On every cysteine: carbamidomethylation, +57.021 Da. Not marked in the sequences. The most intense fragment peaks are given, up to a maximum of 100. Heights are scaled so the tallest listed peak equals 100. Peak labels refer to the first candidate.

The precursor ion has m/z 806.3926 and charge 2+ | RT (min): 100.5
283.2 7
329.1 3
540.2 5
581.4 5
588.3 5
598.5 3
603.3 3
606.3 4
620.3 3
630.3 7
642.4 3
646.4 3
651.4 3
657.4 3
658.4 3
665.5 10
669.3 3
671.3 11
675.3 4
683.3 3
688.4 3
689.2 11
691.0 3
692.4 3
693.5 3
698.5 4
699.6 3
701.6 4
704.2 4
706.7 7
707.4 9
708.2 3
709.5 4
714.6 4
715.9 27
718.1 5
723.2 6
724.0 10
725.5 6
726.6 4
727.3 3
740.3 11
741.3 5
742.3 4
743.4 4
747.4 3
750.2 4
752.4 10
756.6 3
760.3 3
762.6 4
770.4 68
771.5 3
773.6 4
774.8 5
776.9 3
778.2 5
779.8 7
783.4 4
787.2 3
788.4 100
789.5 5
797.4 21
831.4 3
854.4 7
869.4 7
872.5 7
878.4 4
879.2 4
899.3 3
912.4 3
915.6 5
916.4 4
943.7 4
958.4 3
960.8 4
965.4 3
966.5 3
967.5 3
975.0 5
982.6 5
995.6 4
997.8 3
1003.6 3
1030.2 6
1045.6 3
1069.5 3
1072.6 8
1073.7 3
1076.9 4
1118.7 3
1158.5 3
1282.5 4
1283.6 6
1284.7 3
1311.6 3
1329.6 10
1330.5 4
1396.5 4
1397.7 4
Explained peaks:
283.2 y2 +TY
540.2 y5 +DAA
669.3 y6 +E
740.3 y7 +A
869.4 y8 +E
1069.5 y10 +SL
1397.7 y13 +TIN
630.3 b6
743.4 b7 +L
872.5 b8 +E
1072.6 b10 +AE
1329.6 b13 +DAA
725.5 b7-H2O
854.4 b8-H2O
1311.6 b13-H2O
797.4 p-H2O²⁺
741.3 y7 M+1
1073.7 b10 M+1
1330.5 b13 M+1
Candidate: TLTINSLEAEDAATY, good
Mods: none
Monoisotopic mass: 1610.7675 Da
Mass error: +1.9 ppm
Share of listed intensity explained: 19%
Taxon: Homo sapiens

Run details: The sample under study is from Homo sapiens. Recorded for this sample: method: Orbitrap Fusion Lumos, chymotrypsin digest, CID. Protease for the digest: chymotrypsin. MS/MS fragmentation: CID. The fragment scans are low resolution (about ±0.5 m/z).